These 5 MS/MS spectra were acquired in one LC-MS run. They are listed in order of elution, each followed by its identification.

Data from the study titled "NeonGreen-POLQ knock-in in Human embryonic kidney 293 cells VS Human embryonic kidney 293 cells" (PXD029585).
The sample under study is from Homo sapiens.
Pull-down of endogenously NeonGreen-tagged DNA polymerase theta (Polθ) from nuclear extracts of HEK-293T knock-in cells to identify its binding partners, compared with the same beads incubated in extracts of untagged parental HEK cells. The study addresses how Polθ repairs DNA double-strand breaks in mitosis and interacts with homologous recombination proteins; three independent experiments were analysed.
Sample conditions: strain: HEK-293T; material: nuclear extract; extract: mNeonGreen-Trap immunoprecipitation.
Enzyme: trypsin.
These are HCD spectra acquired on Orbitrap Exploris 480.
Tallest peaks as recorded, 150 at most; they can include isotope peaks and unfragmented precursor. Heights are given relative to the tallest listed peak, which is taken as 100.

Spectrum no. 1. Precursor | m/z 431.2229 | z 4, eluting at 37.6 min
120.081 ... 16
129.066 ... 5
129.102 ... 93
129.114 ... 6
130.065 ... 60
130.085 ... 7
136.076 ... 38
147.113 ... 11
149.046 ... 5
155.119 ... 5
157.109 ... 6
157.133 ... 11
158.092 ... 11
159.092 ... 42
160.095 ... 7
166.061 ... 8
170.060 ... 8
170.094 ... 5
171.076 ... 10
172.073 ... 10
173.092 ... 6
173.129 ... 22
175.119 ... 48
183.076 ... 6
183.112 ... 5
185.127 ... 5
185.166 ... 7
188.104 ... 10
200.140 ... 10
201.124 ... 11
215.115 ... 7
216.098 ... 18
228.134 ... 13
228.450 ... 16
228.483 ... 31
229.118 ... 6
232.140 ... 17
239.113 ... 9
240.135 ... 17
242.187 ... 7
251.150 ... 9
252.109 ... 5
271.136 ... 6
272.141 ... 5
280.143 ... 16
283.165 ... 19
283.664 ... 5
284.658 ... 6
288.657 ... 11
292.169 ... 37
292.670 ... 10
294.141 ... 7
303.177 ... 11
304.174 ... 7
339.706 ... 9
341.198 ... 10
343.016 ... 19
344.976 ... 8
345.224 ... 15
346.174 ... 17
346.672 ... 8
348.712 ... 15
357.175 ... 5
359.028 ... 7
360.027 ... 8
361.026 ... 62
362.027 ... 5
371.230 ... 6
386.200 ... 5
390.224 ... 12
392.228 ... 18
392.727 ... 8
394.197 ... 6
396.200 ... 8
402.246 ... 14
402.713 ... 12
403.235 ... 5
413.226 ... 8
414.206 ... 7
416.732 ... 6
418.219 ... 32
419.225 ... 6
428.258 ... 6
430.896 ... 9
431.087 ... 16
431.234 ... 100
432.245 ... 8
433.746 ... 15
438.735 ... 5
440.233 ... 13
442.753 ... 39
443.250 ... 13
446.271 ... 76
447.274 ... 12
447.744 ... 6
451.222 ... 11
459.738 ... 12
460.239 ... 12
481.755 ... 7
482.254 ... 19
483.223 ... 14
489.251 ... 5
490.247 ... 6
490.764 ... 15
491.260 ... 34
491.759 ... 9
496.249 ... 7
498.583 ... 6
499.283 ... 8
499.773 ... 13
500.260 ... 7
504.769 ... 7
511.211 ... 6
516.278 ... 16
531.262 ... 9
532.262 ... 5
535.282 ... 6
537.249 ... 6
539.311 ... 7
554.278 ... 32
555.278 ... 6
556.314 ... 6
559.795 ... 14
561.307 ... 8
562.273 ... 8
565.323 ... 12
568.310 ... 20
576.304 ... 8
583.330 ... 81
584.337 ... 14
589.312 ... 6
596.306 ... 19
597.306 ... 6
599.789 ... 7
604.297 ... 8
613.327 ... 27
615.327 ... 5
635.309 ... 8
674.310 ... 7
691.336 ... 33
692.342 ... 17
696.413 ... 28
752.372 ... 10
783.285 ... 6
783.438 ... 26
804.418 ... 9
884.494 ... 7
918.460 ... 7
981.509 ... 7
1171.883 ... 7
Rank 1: RFNWSLNLHNHQR (99%)
PTMs: none
Neutral mass: 1720.862 Da
Fragment ions: 120.081 -> imm. F; 129.114 -> a1; 157.109 -> y1-18; 158.092 -> y1-17; 159.092 -> imm. W; 160.095 -> imm. W isotope; 175.119 -> y1; 294.141 -> b4-17^2; 303.177 -> y2; 304.174 -> b2; 346.174 -> b5^2; 346.672 -> b5^2 isotope; 390.224 -> a3; 394.197 -> b6-17^2; 402.713 -> b6^2; 418.219 -> b3; 419.225 -> b3 isotope; 440.233 -> y3; 451.222 -> b7-17^2; 459.738 -> b7^2; 460.239 -> b7^2 isotope; 516.278 -> b8^2; 537.249 -> y4-17; 554.278 -> y4; 555.278 -> y4 isotope; 559.795 -> y9^2; 576.304 -> a4; 604.297 -> b4; 674.310 -> b5-17; 691.336 -> b5; 692.342 -> b5 isotope; 804.418 -> b6; 918.460 -> b7
Further peaks fit a co-eluting peptide: LKEAGNINTSLHTLGR [z=4] - 232.140 -> y2; 242.187 -> b2; 345.224 -> y3; 371.230 -> b3; 446.271 -> y4; 583.330 -> y5; 613.327 -> b6; 696.413 -> y6; 884.494 -> y8

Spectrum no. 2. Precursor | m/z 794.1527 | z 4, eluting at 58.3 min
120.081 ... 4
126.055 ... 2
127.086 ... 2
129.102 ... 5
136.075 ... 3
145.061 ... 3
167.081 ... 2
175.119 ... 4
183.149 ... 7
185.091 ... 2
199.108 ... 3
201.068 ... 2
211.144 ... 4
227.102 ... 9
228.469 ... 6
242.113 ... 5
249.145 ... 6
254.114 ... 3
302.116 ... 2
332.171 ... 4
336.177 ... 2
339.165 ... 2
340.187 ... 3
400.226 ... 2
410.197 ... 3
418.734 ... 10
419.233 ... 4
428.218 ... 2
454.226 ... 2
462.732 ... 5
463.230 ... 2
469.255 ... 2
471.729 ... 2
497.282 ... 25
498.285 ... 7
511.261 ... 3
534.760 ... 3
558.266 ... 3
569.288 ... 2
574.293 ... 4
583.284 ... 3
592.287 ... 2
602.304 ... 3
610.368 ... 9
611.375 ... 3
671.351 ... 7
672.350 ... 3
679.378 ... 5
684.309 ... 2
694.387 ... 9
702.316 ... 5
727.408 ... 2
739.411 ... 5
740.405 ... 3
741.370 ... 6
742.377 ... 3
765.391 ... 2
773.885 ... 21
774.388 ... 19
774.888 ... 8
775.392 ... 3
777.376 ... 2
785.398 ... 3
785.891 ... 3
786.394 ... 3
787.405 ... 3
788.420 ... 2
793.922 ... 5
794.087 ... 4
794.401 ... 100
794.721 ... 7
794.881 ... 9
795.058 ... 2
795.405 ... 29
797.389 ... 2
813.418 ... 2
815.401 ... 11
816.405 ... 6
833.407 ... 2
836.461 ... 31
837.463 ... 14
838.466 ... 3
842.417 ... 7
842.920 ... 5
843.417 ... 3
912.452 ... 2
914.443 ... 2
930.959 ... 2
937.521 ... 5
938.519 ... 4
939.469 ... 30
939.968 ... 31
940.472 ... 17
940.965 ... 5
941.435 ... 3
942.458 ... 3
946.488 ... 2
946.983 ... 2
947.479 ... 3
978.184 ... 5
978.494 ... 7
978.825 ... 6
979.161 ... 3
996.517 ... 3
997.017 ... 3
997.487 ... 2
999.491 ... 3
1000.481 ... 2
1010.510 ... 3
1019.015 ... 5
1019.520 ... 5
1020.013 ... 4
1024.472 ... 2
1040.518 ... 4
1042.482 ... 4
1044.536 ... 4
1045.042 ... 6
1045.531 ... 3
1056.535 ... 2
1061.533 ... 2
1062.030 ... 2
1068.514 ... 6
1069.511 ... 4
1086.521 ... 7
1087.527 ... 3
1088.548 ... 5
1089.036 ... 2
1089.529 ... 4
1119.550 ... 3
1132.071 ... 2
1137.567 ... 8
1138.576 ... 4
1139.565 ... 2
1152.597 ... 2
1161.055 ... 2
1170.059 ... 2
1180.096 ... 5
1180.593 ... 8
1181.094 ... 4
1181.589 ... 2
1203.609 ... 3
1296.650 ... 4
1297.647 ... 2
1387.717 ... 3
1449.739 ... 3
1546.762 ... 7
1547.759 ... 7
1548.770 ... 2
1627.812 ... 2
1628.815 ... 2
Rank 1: SGPPPEHLPSSPLPPHPPSQPCTPELPAGPR (99%)
PTMs: none
Neutral mass: 3172.582 Da
Fragment ions: 145.061 -> b2; 167.081 -> internal PS-18; 175.119 -> y1; 183.149 -> internal LP-28; 185.091 -> internal PS; 199.108 -> internal TP; 201.068 -> internal PC; 211.144 -> internal LP; 227.102 -> internal PE; 242.113 -> b3; 249.145 -> y5^2; 302.116 -> internal PCT; 332.171 -> internal PPH; 339.165 -> b4; 340.187 -> internal PEL; 400.226 -> y4; 418.734 -> y8^2; 419.233 -> y8^2 isotope; 469.255 -> y9^2; 497.282 -> y5; 498.285 -> y5 isotope; 534.760 -> b11-18^2; 558.266 -> internal PPPEH; 569.288 -> y11^2; 574.293 -> internal PPEHL; 583.284 -> b12-18^2; 592.287 -> b12^2; 610.368 -> y6; 611.375 -> y6 isotope; 671.351 -> internal PPPEHL; 672.350 -> internal PPPEHL isotope; 684.309 -> b7-18; 702.316 -> b7; 739.411 -> y7; 773.885 -> y15^2; 774.388 -> y15^2 isotope; 774.888 -> y15^2 2nd isotope; 775.392 -> y15^2 3rd isotope; 787.405 -> a8; 797.389 -> b8-18; 815.401 -> b8; 816.405 -> b8 isotope; 833.407 -> y16-18^2; 836.461 -> y8; 837.463 -> y8 isotope; 838.466 -> y8 2nd isotope; 842.417 -> y16^2; 842.920 -> y16^2 isotope; 843.417 -> y16^2 2nd isotope; 912.452 -> b9; 930.959 -> y18-17^2; 937.521 -> y9; 938.519 -> y9 isotope; 939.469 -> y18^2; 939.968 -> y18^2 isotope; 940.472 -> y18^2 2nd isotope; 940.965 -> y18^2 3rd isotope; 999.491 -> b10; 1000.481 -> b30^3; 1010.510 -> y29^3; 1019.015 -> b20^2; 1019.520 -> b20^2 isotope; 1040.518 -> y10; 1044.536 -> y20^2; 1045.042 -> y20^2 isotope; 1068.514 -> b11-18; 1069.511 -> b11-18 isotope; 1086.521 -> b11; 1087.527 -> b11 isotope; 1119.550 -> y11-18; 1137.567 -> y11; 1138.576 -> y11 isotope; 1161.055 -> b23-17^2; 1180.096 -> y23^2; 1180.593 -> y23^2 isotope; 1181.094 -> y23^2 2nd isotope; 1181.589 -> y23^2 3rd isotope; 1296.650 -> b13; 1297.647 -> b13 isotope; 1546.762 -> y15; 1547.759 -> y15 isotope; 1548.770 -> y15 2nd isotope; 1627.812 -> b16; 1628.815 -> b16 isotope

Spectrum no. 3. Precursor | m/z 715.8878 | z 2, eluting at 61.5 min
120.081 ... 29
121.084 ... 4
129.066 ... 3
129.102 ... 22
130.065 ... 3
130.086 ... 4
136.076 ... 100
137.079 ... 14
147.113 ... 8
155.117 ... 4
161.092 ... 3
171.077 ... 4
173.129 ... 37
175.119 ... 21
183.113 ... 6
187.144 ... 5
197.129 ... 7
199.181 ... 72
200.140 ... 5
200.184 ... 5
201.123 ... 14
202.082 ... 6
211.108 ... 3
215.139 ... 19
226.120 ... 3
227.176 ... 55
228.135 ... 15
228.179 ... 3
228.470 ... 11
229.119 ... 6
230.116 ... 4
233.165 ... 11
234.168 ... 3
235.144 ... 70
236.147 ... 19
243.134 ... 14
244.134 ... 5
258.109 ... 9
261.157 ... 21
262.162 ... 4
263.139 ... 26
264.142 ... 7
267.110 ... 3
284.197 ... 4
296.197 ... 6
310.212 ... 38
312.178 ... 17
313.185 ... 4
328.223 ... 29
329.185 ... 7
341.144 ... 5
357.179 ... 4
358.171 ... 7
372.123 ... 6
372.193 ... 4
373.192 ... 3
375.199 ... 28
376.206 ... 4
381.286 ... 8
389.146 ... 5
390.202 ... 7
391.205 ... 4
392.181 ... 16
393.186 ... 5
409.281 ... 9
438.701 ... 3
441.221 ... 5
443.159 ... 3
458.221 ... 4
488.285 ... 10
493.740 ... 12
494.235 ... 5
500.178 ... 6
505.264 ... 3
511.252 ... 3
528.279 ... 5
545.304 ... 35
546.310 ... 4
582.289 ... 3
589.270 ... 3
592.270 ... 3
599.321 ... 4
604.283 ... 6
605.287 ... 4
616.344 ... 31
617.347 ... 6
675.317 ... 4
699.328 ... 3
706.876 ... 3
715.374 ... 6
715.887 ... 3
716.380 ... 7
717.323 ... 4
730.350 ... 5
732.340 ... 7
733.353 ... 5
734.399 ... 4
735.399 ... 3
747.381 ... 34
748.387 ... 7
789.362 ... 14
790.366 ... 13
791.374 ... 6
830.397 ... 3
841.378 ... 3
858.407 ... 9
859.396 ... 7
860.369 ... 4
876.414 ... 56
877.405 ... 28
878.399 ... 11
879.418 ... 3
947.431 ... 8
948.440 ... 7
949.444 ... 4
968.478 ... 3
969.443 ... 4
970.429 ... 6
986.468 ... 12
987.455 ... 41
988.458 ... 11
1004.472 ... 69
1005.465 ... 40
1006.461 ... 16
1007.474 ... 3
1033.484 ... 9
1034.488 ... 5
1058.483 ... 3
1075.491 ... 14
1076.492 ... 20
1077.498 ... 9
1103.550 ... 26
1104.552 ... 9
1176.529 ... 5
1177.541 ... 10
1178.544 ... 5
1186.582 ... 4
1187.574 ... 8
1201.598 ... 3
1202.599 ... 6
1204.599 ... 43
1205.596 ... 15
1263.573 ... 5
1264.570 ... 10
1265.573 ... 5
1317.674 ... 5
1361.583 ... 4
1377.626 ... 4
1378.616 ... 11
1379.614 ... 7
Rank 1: ILTVQEMAGLNNK (99%)
PTMs: none
Neutral mass: 1429.761 Da
Fragment ions: 129.066 -> internal AG; 129.102 -> y1-18; 130.086 -> y1-17; 147.113 -> y1; 173.129 -> internal TV-28; 183.113 -> internal TV-18; 187.144 -> internal LT-28; 197.129 -> internal LT-18; 199.181 -> a2; 200.140 -> internal VQ-28; 200.184 -> a2 isotope; 201.123 -> internal TV; 215.139 -> internal LT; 227.176 -> b2; 228.135 -> internal VQ; 228.179 -> b2 isotope; 258.109 -> internal QE; 261.157 -> y2; 262.162 -> y2 isotope; 310.212 -> b3-18; 328.223 -> b3; 329.185 -> internal TVQ; 357.179 -> internal VQE; 358.171 -> y3-17; 373.192 -> internal MAGL; 375.199 -> y3; 376.206 -> y3 isotope; 389.146 -> internal QEM; 409.281 -> b4-18; 458.221 -> internal TVQE; 488.285 -> y4; 493.740 -> y9-18^2; 494.235 -> y9-17^2; 528.279 -> y5-17; 545.304 -> y5; 546.310 -> y5 isotope; 616.344 -> y6; 617.347 -> y6 isotope; 706.876 -> precursor-18^2; 715.887 -> precursor^2; 730.350 -> y7-17; 747.381 -> y7; 748.387 -> y7 isotope; 858.407 -> y8-18; 859.396 -> y8-17; 986.468 -> y9-18; 987.455 -> y9-17; 988.458 -> y9-17 isotope; 1103.550 -> y10; 1104.552 -> y10 isotope; 1186.582 -> y11-18; 1187.574 -> y11-17; 1204.599 -> y11; 1205.596 -> y11 isotope; 1317.674 -> y12
Further peaks fit a co-eluting peptide: YVELFLNSTAGASGGAYEHR [z=3] - 175.119 -> y1; 263.139 -> b2; 312.178 -> y2; 392.181 -> b3; 441.221 -> y3; 505.264 -> b4; 604.283 -> y4; 675.317 -> y5; 732.340 -> y6; 789.362 -> y7; 947.431 -> y9; 1075.491 -> y11; 1263.573 -> y13

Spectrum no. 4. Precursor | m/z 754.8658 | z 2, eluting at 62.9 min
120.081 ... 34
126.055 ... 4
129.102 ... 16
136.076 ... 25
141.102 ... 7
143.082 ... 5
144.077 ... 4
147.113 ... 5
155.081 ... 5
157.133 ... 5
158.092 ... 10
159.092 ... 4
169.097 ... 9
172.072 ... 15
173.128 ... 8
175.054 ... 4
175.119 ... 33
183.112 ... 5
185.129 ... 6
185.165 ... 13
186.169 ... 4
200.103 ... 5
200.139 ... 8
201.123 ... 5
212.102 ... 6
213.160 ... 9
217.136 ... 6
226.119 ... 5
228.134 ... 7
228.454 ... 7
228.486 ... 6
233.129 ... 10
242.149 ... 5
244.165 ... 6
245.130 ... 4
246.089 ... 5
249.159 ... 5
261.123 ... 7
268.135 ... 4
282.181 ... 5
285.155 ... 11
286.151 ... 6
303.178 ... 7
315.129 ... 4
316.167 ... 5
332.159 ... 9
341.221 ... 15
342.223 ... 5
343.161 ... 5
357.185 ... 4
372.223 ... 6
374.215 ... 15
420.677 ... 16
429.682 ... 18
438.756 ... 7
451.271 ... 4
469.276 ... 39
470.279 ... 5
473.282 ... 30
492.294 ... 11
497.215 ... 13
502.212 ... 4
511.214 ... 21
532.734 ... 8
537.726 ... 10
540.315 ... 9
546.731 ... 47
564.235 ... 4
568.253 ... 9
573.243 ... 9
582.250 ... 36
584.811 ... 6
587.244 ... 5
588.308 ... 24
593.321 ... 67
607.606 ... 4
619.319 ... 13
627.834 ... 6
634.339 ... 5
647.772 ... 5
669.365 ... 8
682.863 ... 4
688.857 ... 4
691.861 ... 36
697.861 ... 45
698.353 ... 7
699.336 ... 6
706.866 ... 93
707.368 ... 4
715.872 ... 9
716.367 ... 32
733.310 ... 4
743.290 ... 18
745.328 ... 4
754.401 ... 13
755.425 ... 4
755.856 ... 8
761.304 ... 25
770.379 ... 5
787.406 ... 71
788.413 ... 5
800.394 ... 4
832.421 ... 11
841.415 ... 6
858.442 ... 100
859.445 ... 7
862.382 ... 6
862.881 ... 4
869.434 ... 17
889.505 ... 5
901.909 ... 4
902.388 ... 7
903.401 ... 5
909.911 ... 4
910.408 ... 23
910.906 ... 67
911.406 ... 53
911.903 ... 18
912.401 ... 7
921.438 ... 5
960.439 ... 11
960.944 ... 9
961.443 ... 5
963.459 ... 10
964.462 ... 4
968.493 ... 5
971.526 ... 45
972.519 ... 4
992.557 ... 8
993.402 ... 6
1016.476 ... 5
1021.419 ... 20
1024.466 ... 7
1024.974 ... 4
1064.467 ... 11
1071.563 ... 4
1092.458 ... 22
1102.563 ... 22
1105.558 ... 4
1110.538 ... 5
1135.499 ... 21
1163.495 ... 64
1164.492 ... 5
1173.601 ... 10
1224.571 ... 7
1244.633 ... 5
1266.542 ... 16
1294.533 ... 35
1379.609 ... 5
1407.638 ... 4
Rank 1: NGLNFMYEAPPGAK (90%)
PTMs: none
Neutral mass: 1507.717 Da
Fragment ions: 120.081 -> imm. F; 129.102 -> y1-18; 136.076 -> imm. Y; 144.077 -> a2; 147.113 -> y1; 172.072 -> b2; 200.139 -> y2-18; 201.123 -> y2-17; 285.155 -> b3; 372.223 -> y4; 469.276 -> y5; 470.279 -> y5 isotope; 540.315 -> y6; 832.421 -> y8; 963.459 -> y9; 964.462 -> y9 isotope; 1110.538 -> y10; 1224.571 -> y11
Further peaks fit a co-eluting peptide: ADRDESSPYAAMLAAQDVAQR [z=3] - 175.119 -> y1; 303.178 -> y2; 374.215 -> y3; 473.282 -> y4; 587.244 -> b5; 588.308 -> y5; 716.367 -> y6; 761.304 -> b7; 787.406 -> y7; 858.442 -> y8; 971.526 -> y9; 1021.419 -> b9; 1092.458 -> b10; 1102.563 -> y10; 1163.495 -> b11; 1173.601 -> y11; 1294.533 -> b12

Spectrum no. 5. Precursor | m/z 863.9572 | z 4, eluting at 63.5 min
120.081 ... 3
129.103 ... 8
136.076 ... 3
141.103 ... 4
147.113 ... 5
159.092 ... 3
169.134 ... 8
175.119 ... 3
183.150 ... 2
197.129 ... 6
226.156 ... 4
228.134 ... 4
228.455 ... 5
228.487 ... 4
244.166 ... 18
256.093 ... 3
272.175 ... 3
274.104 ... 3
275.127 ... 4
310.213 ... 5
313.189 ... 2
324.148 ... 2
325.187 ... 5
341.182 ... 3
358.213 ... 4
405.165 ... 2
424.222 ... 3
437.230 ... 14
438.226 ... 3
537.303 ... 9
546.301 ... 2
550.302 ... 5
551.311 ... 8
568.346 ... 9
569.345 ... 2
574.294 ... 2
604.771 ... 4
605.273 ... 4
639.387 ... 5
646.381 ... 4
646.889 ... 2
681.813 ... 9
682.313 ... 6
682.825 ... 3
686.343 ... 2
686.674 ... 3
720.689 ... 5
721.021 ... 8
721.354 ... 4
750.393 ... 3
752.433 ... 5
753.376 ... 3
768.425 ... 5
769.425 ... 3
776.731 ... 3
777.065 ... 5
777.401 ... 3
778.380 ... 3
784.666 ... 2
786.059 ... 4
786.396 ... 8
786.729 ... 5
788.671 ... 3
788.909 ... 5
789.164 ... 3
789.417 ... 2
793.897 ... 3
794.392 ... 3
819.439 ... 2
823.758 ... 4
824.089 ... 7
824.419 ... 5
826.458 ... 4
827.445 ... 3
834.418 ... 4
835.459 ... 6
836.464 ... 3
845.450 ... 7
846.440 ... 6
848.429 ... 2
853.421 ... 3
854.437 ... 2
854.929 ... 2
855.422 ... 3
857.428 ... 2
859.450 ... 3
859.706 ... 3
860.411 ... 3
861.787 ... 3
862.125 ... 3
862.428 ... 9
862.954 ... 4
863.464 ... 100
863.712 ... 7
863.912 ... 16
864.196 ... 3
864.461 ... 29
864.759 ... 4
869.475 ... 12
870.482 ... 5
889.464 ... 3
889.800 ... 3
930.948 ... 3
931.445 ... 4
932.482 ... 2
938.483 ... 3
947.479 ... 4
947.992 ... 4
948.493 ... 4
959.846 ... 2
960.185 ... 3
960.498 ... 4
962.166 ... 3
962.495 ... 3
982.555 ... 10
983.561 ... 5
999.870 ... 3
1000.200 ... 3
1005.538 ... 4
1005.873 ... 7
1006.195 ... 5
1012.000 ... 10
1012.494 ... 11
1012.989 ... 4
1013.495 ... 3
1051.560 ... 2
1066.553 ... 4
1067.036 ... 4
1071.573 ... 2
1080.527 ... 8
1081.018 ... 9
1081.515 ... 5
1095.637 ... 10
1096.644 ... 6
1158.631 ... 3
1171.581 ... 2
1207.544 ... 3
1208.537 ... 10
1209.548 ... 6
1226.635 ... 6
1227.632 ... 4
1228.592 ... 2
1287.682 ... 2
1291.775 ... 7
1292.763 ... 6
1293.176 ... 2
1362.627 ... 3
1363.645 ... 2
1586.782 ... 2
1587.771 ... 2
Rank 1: IWHHTFYNELRVAPEEHPTLLTEAPLNPK (90%)
PTMs: none
Neutral mass: 3451.800 Da
Fragment ions: 120.081 -> imm. F; 129.103 -> y1-18; 136.076 -> imm. Y; 147.113 -> y1; 159.092 -> imm. W; 226.156 -> y2-18; 244.166 -> y2; 272.175 -> a2; 325.187 -> internal PLN; 341.182 -> y3-17; 358.213 -> y3; 437.230 -> b3; 551.311 -> y5-17; 568.346 -> y5; 569.345 -> y5 isotope; 574.294 -> b4; 639.387 -> y6; 720.689 -> b17^3; 721.021 -> b17^3 isotope; 721.354 -> b17^3 2nd isotope; 768.425 -> y7; 769.425 -> y7 isotope; 789.164 -> y27^4; 789.417 -> y27^4 isotope; 834.418 -> b13^2; 859.450 -> precursor-18^4; 859.706 -> precursor-17^4; 869.475 -> y8; 870.482 -> y8 isotope; 938.483 -> b15-18^2; 947.479 -> b15^2; 960.498 -> y25^3; 982.555 -> y9; 983.561 -> y9 isotope; 1006.195 -> y26^3; 1012.000 -> b16^2; 1012.494 -> b16^2 isotope; 1012.989 -> b16^2 2nd isotope; 1013.495 -> b16^2 3rd isotope; 1080.527 -> b17^2; 1095.637 -> y10; 1096.644 -> y10 isotope